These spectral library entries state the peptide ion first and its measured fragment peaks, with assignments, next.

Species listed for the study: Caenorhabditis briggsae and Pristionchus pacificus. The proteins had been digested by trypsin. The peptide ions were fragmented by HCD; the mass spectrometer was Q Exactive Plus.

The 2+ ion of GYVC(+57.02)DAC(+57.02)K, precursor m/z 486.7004
{67.859, 4}
{67.863, 6}
{69.071, 1}
{70.066, 4}
{72.082, 60} Imm-V
{83.586, 2}
{83.591, 2}
{84.045, 2}
{84.081, 7} Imm-K-NH3
{86.061, 1}
{86.097, 26}
{87.056, 3}
{88.040, 2} Imm-D
{95.061, 3}
{96.467, 3}
{101.072, 1}
{102.056, 2}
{102.092, 1}
{110.072, 8}
{112.088, 1}
{117.103, 3}
{120.081, 2}
{129.102, 9} y1-H2O
{130.086, 3} y1-NH3
{133.035, 1}
{133.043, 5} Imm-C(cam)
{136.076, 32} Imm-Y
{141.102, 1}
{143.118, 1}
{147.113, 9} y1
{171.113, 2}
{173.128, 1}
{175.119, 5}
{193.097, 100} a2
{199.181, 5}
{216.099, 1}
{221.070, 2}
{221.092, 50} b2
{224.176, 2}
{232.075, 2} int AC(+57.02)
{232.111, 3} int VC(+57.02)-CO
{235.144, 6} int YV-CO
{237.133, 1}
{243.079, 1}
{244.165, 3}
{258.156, 4}
{260.107, 5} int VC(+57.02)
{263.139, 1} int YV
{275.139, 3}
{276.063, 1} int C(+57.02)D
{289.133, 2} y2-H2O
{307.143, 13} y2
{316.134, 2}
{320.159, 5} b3
{322.154, 3}
{327.124, 2} y5²⁺
{347.103, 4} int C(+57.02)DA
{364.128, 1}
{365.668, 2}
{375.134, 1} int VC(+57.02)D
{376.657, 12} y6²⁺
{378.180, 9} y3
{402.816, 1}
{437.735, 1}
{446.171, 1} int VC(+57.02)DA
{449.200, 1}
{458.271, 2}
{463.200, 1}
{464.198, 1}
{465.232, 4}
{469.242, 1}
{478.266, 2}
{479.134, 1}
{488.319, 4}
{493.208, 17} y4
{507.133, 2} int C(+57.02)DAC(+57.02)
{526.746, 1}
{527.249, 2}
{558.745, 1}
{568.773, 1}
{584.258, 4}
{616.262, 3}
{636.215, 2} y5-NH3
{640.803, 3}
{653.239, 57} y5
{672.803, 2}
{704.355, 4}
{721.320, 1}
{728.355, 3}
{752.307, 44} y6
{827.446, 1}
Match confidence: 99%

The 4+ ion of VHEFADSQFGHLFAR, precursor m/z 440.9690
{129.066, 4}
{157.061, 7}
{166.061, 17}
{167.093, 5} int GH-CO
{175.072, 7} int DS-CO
{175.119, 25} y1
{178.061, 4}
{181.061, 6}
{185.056, 8} int DS-H2O
{185.165, 4}
{187.072, 7} int AD
{195.088, 17} int GH
{196.946, 5}
{201.124, 4}
{202.082, 9}
{203.067, 7} int DS
{209.140, 8} a2
{216.098, 20} int SQ
{220.108, 15}
{223.155, 4} int HL-CO
{228.159, 4}
{230.129, 5}
{231.113, 9}
{237.135, 71} b2
{243.129, 25}
{246.156, 19} y2
{248.139, 4}
{249.123, 5}
{251.103, 5}
{251.150, 4} int HL
{256.137, 10}
{267.109, 12} int HE
{278.648, 29}
{283.156, 5} y7³⁺
{292.646, 5} b5²⁺
{295.103, 6}
{308.172, 5} int GHL
{313.115, 8}
{319.840, 5}
{320.170, 4}
{320.505, 4}
{322.187, 58} y5²⁺
{333.181, 10}
{333.500, 4}
{342.156, 17} int FGH
{343.171, 5}
{348.943, 6}
{349.178, 7}
{349.945, 11}
{350.158, 6} b6²⁺
{350.698, 56} y6²⁺
{350.937, 6}
{366.177, 80} b3
{370.672, 7}
{381.519, 4}
{384.671, 5} b7-H2O²⁺
{392.193, 4}
{393.181, 9}
{393.225, 61} y3
{393.677, 6} b7²⁺
{396.164, 7} int HEF-H2O
{407.444, 6}
{407.693, 6}
{414.177, 5} int HEF
{415.225, 6}
{424.232, 100} y7²⁺
{425.192, 6}
{425.241, 13}
{432.208, 4}
{453.189, 9}
{455.242, 6} int FGHL
{470.745, 5}
{479.257, 29}
{479.750, 93} y8-NH3²⁺
{485.250, 10} a4
{488.261, 5} y8²⁺
{505.255, 19}
{506.310, 73} y4
{513.248, 62} b4
{514.761, 7}
{522.773, 6} y9-H2O²⁺
{531.777, 30} y9²⁺
{538.277, 5}
{556.287, 7} a5
{562.767, 4}
{563.268, 4}
{566.269, 7} b5-H2O
{571.773, 18}
{580.286, 14} y10-H2O²⁺
{584.283, 40} b5
{589.292, 26} y10²⁺
{600.243, 6}
{643.367, 20} y5
{699.310, 30} b6
{700.400, 35}
{701.394, 16}
{768.336, 4} b7-H2O
{785.358, 8} b14-NH3²⁺
{847.458, 28} y7
{958.495, 4} y8-NH3
Match confidence: 99%

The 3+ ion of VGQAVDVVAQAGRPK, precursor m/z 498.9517
{110.072, 4}
{120.081, 14}
{129.066, 4} int AG
{129.102, 25} a2
{136.076, 19}
{143.118, 11} int AV-CO
{147.113, 10} y1
{157.097, 31} b2
{157.134, 3}
{166.086, 3}
{169.061, 5}
{171.113, 8} int AV
{172.108, 3} int QA-CO
{174.124, 7}
{175.119, 18}
{183.077, 3}
{186.087, 24} int GQ
{187.107, 6} int VD-CO
{200.103, 10} int QA
{201.124, 4}
{203.117, 12}
{215.103, 10} int VD
{215.139, 4}
{223.108, 45}
{231.113, 6}
{244.166, 18} y2
{251.103, 10}
{257.124, 27} int GQA
{257.161, 7} a3
{263.943, 3}
{267.116, 37}
{276.156, 3}
{285.155, 24} b3
{286.138, 14} int AVD
{290.146, 6}
{295.111, 15}
{311.171, 5}
{314.172, 10} int VDV
{319.690, 6}
{320.185, 7} y6-NH3²⁺
{328.198, 9} a4
{328.694, 4} y6²⁺
{346.696, 3}
{356.193, 15} b4
{357.212, 5}
{364.214, 15} y7²⁺
{382.144, 4}
{385.208, 15} int AVDV
{397.172, 5}
{407.968, 5}
{410.243, 3}
{413.234, 3}
{413.747, 8} y8²⁺
{430.681, 13}
{440.918, 16}
{446.235, 4}
{453.211, 19}
{457.290, 28} y4
{463.283, 12} y9²⁺
{467.209, 46}
{467.271, 4}
{471.221, 7}
{484.273, 8}
{496.242, 5}
{520.797, 29} y10²⁺
{528.326, 43} y5
{553.265, 4} b6-NH3
{570.326, 28} y11²⁺
{599.330, 4}
{605.849, 52} y12²⁺
{616.272, 20}
{616.368, 5}
{625.889, 3}
{639.360, 7} y6-NH3
{651.348, 3} b7-H2O
{652.337, 8}
{656.385, 38} y6
{660.867, 7} y13-H2O²⁺
{661.367, 18} y13-NH3²⁺
{669.360, 14} b7
{669.877, 21} y13²⁺
{680.868, 5}
{689.879, 16} y14-NH3²⁺
{698.389, 100} y14²⁺
{699.013, 3}
{703.305, 53}
{710.397, 7} y7-NH3
{727.421, 65} y7
{745.407, 23}
{768.425, 4} b8
{811.426, 3}
{826.489, 32} y8
{850.370, 12}
{860.358, 15}
{925.557, 11} y9
{967.527, 5} b10
{1040.589, 25} y10
{1139.646, 6} y11
{1152.602, 3}
{1210.670, 5}
Match confidence: 99%

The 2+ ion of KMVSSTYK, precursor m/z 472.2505
{67.515, 9}
{67.519, 2}
{70.066, 2}
{72.082, 2} Imm-V
{74.061, 2} Imm-T
{76.036, 1}
{76.041, 1}
{84.081, 100} Imm-K-NH3
{85.065, 1}
{86.097, 2}
{90.595, 1}
{90.601, 1}
{96.468, 3}
{101.072, 2}
{101.108, 9} a1
{102.092, 2}
{104.053, 3} Imm-M
{110.072, 2}
{129.103, 97} y1-H2O
{129.110, 2}
{130.086, 9} y1-NH3
{136.076, 11} Imm-Y
{147.113, 21} y1
{167.118, 4}
{171.112, 1}
{173.129, 2}
{183.150, 2}
{184.144, 2}
{201.124, 1}
{203.122, 1}
{215.121, 9}
{225.106, 3}
{242.132, 2} b2-H2O
{243.116, 7} b2-NH3
{260.143, 4} b2
{292.168, 1} y2-H2O
{295.926, 1}
{310.176, 8} y2
{341.200, 2} b3-H2O
{342.186, 1} b3-NH3
{359.209, 3} b3
{411.224, 2} y3
{440.227, 1}
{449.718, 1}
{454.234, 1}
{454.731, 1}
{455.228, 2}
{463.241, 2} p-H2O²⁺
{463.736, 33} p-NH3²⁺
{488.216, 1}
{498.258, 4} y4
{585.289, 13} y5
{634.324, 3} b6
{666.341, 1} y6-H2O
{684.356, 37} y6
{769.391, 1} a7
{779.375, 2} b7-H2O
{797.390, 4} b7
{798.383, 2}
{815.240, 1}
{815.398, 42} y7
{825.381, 2}
Match confidence: 99%

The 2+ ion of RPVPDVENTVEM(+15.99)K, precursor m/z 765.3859
{129.103, 7} y1-H2O
{130.087, 1} y1-NH3
{147.113, 5} y1
{157.108, 3}
{230.150, 5} y2-CH4SO
{243.134, 1}
{254.163, 1} b2
{276.137, 2} y2-H2O
{277.086, 1} int EM(+15.99)
{294.148, 14} y2
{341.182, 2}
{353.229, 4} b3
{359.194, 1} y3-CH4SO
{372.178, 2}
{393.251, 1}
{405.180, 3} y3-H2O
{423.191, 5} y3
{495.756, 3} b9-H2O²⁺
{504.756, 4} b9²⁺
{519.247, 2}
{522.276, 1}
{545.291, 3} b10-H2O²⁺
{565.307, 6} b5
{610.305, 1} b11-NH3²⁺
{618.818, 3} b11²⁺
{690.368, 2}
{692.332, 1} b12²⁺
{703.863, 2}
{719.872, 2}
{724.379, 7}
{733.386, 100} p-CH4SO²⁺
{735.860, 2}
{747.375, 1}
{756.381, 10} p-H2O²⁺
{793.421, 2} b7
{907.464, 2} b8
{965.463, 3} y8
{1008.509, 4} b9
{1079.581, 2} a10
{1107.585, 9} b10
{1208.617, 1}
{1236.624, 15} b11
{1319.660, 1} b12-CH4SO
{1337.669, 1}
{1373.656, 1} y12
{1383.667, 3} b12
{1384.636, 1}
Match confidence: 99%